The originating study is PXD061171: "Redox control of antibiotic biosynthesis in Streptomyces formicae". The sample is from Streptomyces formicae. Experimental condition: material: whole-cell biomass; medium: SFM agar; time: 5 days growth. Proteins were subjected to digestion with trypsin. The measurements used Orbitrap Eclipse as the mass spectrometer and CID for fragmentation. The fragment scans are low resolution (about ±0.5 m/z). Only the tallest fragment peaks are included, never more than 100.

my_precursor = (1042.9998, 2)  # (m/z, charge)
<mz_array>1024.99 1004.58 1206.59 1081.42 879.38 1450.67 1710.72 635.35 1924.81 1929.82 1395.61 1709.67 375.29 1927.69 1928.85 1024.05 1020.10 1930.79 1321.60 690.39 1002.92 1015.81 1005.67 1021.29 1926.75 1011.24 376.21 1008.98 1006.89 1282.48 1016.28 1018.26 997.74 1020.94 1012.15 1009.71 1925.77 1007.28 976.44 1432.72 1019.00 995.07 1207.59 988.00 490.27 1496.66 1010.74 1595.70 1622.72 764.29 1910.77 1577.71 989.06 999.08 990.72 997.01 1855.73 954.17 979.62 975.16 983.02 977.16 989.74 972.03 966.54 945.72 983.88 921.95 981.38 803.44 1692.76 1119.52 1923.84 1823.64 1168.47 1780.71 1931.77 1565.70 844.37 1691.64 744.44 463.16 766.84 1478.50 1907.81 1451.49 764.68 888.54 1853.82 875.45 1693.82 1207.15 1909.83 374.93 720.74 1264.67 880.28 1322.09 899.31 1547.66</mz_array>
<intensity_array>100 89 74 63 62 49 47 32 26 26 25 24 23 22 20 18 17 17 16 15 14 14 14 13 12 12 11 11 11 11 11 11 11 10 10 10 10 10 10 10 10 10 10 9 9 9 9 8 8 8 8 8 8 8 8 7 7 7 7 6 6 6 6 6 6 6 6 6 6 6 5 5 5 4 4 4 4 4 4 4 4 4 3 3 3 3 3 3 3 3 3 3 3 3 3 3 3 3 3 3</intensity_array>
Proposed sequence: (tmtpro)-ASGDEDSDSNITVDLSR
ID confidence: 99%
PTMs: a TMTpro tag on the N-terminus; Elemental formula: C77[13C]7H138N22[15N]2O37; Monoisotopic mass: 2083.9830 Da; Explained intensity: 50%; Backbone bonds with an ion: 15 of 16; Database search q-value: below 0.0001; Taxon: Streptomyces formicae; Observed mass: 2083.985 Da
Explained peaks:
- 1004.58: y9+
- 1206.59: y11+
- 1081.42: b8+
- 879.38: b6+
- 1450.67: y13+
- 1710.72: b14+
- 635.35: b4+
- 1395.61: b11+
- 1709.67: y16+
- 375.29: y3+
- 1321.60: y12+
- 690.39: y6+
- 1005.67: y9+ iso1
- 376.21: b1+
- 1282.48: b10+
- 1432.72: y13-H2O+
- 490.27: y4+
- 1496.66: b12+
- 1595.70: b13+
- 1622.72: y15+
- 764.29: b5+
- 1910.77: b16+
- 1577.71: b13-H2O+
- 966.54: b7+
- 803.44: y7+
- 1119.52: y10+
- 1168.47: b9+
- 1565.70: y14+
- 1691.64: y16-H2O+
- 463.16: b2+
- 1451.49: y13+ iso1
- 880.28: b6+ iso1
- 1547.66: y14-H2O+